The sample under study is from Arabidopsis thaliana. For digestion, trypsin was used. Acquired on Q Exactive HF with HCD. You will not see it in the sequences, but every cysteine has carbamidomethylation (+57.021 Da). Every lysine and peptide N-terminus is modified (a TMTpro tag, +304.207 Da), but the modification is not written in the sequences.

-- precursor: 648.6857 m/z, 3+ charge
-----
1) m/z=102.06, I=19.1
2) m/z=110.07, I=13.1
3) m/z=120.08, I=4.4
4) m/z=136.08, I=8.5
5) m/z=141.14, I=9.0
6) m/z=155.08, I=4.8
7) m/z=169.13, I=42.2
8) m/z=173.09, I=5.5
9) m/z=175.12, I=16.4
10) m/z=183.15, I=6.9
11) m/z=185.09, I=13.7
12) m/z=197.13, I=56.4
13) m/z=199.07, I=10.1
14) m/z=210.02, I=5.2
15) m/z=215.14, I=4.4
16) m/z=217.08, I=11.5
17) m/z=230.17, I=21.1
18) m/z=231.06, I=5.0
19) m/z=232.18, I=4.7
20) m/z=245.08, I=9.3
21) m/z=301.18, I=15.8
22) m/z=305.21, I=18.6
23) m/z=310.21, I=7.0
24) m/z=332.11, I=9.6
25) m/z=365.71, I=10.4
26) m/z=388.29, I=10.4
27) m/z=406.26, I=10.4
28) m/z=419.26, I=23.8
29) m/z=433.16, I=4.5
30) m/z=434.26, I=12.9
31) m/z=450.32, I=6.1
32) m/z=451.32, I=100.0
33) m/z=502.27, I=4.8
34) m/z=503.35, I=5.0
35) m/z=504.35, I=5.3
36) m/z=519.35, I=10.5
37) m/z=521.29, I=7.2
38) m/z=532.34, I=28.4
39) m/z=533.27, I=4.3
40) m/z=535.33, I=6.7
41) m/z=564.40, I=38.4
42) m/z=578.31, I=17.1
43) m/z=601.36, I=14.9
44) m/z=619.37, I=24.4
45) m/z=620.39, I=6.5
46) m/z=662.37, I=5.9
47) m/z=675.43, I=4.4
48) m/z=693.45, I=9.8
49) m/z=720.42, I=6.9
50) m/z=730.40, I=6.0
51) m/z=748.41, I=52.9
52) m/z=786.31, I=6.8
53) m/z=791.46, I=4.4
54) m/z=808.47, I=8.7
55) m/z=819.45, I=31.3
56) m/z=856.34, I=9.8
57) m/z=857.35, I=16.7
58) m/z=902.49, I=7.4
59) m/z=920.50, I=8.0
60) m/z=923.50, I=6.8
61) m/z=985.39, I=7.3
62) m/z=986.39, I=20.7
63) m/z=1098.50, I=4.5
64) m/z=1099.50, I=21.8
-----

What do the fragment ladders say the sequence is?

The precursor m/z of 648.6857 at charge 3+ translates to a neutral mass of 1943.035 Da.

Here is the y series, read from the C-terminus and starting from water plus a proton (19.018):
y1 451.32: +432.30 = K(+304.21)
y2 564.40: +113.08 = L/I
y3 693.45: +129.05 = E
y4 808.47: +115.02 = D
y5 923.50: +115.03 = D
Gap between the last y ion and the whole peptide (MH+): 1020.54 = a gap of unknown composition

b ions: N-terminus first, starting mass one proton (1.007):
b1 419.26: +418.25 = N with the terminal +304.21
b2 532.34: +113.08 = L/I
b3 619.37: +87.03 = S
b4 748.41: +129.04 = E
b5 819.45: +71.04 = A
b6 920.50: +101.05 = T

The complement of y 923.50 lies 101.05 from b 920.50: T

Peptide match NLSEATTDDELK; calc. mass 1943.034 Da. Note that the steps do not separate L from I.

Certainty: 99%
Identified fragments: 451.32 (y1 +K); 564.40 (y2 +L); 693.45 (y3 +E); 808.47 (y4 +D); 923.50 (y5 +D); 419.26 (b1 +N); 532.34 (b2 +L); 619.37 (b3 +S); 748.41 (b4 +E); 819.45 (b5 +A); 920.50 (b6 +T); 675.43 (y3-H2O); 601.36 (b3-H2O); 730.40 (b4-H2O); 902.49 (b6-H2O); 504.35 (a2); 720.42 (a4); 791.46 (a5); 155.08 (internal-AT-H2O); 173.09 (internal-AT); 199.07 (internal-SE-H2O); 217.08 (internal-SE); 231.06 (internal-DD); 245.08 (internal-DE); 332.11 (internal-TDD); 433.16 (internal-TTDD); 102.06 (E immonium); 305.21 (cleaved tag)